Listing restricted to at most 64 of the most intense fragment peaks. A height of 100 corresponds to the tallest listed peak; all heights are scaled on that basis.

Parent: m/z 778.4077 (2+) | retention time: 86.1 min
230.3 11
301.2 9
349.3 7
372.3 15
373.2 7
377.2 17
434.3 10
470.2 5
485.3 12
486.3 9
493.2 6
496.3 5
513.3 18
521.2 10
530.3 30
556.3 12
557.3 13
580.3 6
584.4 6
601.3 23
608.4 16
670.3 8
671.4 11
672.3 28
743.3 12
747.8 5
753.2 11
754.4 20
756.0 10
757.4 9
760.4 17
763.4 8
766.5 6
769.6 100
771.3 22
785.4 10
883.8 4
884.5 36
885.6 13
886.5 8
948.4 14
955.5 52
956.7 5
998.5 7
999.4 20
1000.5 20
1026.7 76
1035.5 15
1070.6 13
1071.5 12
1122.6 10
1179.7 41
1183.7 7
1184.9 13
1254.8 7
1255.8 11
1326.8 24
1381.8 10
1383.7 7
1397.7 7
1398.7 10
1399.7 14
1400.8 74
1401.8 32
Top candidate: [TMT6plex]-FGSSYLAAPNGSR, probability 99%
Monoisotopic mass: 1554.7993 Da; Precursor mass error: +1.0 ppm; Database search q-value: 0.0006; Source protein: Beta-alanine synthase (PAPYR_7641, A0ABQ8UCJ0); Protein positions: 317-329; Taxon: Paratrimastix pyriformis; Observed mass: 1554.801 Da; Order not fixed by the main ion series: P9-S12
Peak assignments:
301.2 y6²⁺ or y3-H2O
349.3 a1
377.2 b1
434.3 b2
493.2 a3
513.3 y5-NH3
521.2 b3
530.3 y5
580.3 a4
584.4 y6-NH3
601.3 y6
608.4 b4
672.3 y7
754.4 b5-NH3
769.6 precursor-H2O²⁺
771.3 b5
785.4 y8
884.5 b6
885.6 b6 M+1
948.4 y9
955.5 b7
998.5 a8
1026.7 b8
1035.5 y10
1122.6 y11
1179.7 y12
1381.8 b12

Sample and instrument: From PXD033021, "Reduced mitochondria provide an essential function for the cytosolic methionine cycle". The sample was taken from Paratrimastix pyriformis. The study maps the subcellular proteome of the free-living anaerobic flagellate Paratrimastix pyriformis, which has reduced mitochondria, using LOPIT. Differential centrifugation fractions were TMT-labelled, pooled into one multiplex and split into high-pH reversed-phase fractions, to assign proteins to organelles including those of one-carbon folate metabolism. Protein cleavage by trypsin. Mass spectrometer: Orbitrap Fusion. Fragmentation method: CID. Fragments were measured at unit resolution, so match them within 0.5 m/z.